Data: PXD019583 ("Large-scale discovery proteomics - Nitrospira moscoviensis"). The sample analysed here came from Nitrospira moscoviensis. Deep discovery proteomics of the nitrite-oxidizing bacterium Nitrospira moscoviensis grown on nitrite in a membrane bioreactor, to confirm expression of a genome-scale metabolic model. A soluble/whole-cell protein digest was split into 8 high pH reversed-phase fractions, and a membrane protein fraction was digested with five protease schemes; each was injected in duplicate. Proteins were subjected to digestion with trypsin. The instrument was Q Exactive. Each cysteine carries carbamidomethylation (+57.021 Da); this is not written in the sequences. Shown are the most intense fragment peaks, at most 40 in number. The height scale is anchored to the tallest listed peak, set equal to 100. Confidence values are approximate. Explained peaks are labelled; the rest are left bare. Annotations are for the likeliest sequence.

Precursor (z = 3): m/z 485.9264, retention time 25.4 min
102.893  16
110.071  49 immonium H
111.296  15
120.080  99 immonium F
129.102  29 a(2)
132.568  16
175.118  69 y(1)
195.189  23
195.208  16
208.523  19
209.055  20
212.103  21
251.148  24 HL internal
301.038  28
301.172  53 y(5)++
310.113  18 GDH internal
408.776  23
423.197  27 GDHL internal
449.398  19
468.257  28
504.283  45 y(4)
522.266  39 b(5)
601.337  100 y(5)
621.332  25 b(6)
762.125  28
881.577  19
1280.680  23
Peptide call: VGDHLVFSPSNKR (fairly high)
Modified residues: none
Error: -3.9 ppm
Share of listed intensity explained: 65%
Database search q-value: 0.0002
Measured neutral mass: 1454.757 Da